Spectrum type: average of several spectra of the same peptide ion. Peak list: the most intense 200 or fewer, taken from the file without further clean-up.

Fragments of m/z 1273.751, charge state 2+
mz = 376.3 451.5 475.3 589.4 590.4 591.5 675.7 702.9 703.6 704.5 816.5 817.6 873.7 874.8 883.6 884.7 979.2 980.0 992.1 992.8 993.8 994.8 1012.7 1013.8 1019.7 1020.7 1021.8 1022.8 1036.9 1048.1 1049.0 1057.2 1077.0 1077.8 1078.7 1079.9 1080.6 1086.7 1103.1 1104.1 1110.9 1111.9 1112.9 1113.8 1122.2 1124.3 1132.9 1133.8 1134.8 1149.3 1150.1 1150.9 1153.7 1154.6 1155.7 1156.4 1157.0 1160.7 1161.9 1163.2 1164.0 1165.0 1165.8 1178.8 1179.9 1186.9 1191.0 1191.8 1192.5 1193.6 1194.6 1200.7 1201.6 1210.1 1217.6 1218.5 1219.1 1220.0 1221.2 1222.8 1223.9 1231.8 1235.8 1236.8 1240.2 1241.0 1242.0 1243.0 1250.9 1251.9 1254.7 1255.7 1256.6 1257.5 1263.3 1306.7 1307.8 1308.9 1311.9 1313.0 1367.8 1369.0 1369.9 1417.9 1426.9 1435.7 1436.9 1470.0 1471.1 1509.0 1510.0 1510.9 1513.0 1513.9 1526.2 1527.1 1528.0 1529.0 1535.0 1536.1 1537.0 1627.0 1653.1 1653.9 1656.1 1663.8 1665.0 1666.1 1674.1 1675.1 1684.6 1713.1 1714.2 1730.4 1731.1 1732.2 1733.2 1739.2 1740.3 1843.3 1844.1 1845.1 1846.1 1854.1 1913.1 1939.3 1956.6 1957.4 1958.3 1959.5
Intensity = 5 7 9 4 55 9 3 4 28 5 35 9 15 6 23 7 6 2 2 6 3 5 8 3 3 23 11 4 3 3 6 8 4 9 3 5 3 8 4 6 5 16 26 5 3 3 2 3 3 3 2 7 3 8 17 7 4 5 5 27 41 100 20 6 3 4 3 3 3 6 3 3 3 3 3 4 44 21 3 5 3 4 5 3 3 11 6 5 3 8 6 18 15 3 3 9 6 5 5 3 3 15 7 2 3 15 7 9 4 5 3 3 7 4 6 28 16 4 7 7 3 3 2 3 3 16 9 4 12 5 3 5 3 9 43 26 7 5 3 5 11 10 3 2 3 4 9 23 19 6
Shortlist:
1. (itraq8)-AVDIIGFGTGAEVEK(itraq8)K(itraq8) 99%
Modified residues: an iTRAQ 8-plex tag on the N-terminus, an iTRAQ 8-plex tag on K15 and an iTRAQ 8-plex tag on K16; Matched intensity: 50%; Cleavages seen: 15 of 15; Protein match: Leucine aminopeptidase 1 (LAP1, P30184); Taxon: Arabidopsis thaliana; Order not fixed by the main ion series: none
Fragment ions:
* 376.3 = b1
* 451.5 = y1
* 475.3 = b2
* 590.4 = b3
* 591.5 = b3 M+1
* 703.6 = b4
* 704.5 = b4 M+1
* 816.5 = b5
* 817.6 = b5 M+1
* 873.7 = b6
* 874.8 = b6 M+1
* 883.6 = y2
* 884.7 = y2 M+1
* 992.8 = a7
* 994.8 = y3-18
* 1012.7 = y3
* 1013.8 = y3 M+1
* 1020.7 = b7
* 1021.8 = b7 M+1
* 1077.8 = b8
* 1078.7 = b8 M+1
* 1111.9 = y4
* 1160.7 = b9-18
* 1178.8 = b9
* 1179.9 = b9 M+1
* 1235.8 = b10
* 1236.8 = b10 M+1
* 1241.0 = y5
* 1242.0 = y5 M+1
* 1306.7 = b11
* 1307.8 = b11 M+1
* 1311.9 = y6
* 1313.0 = y6 M+1
* 1369.0 = y7
* 1369.9 = y7 M+1
* 1417.9 = b12-18
* 1435.7 = b12
* 1436.9 = b12 M+1
* 1470.0 = y8
* 1471.1 = y8 M+1
* 1509.0 = y9-18
* 1527.1 = y9
* 1528.0 = y9 M+1
* 1535.0 = b13
* 1536.1 = b13 M+1
* 1656.1 = y10-18
* 1663.8 = b14
* 1665.0 = b14 M+1
* 1674.1 = y10
* 1675.1 = y10 M+1
* 1713.1 = y11-18
* 1731.1 = y11
* 1732.2 = y11 M+1
* 1844.1 = y12
* 1845.1 = y12 M+1
* 1939.3 = y13-18
* 1957.4 = y13
* 1958.3 = y13 M+1

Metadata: Sample: Arabidopsis thaliana. Fragmentation method: CID. Fragments were measured at unit resolution, so match them within 0.5 m/z.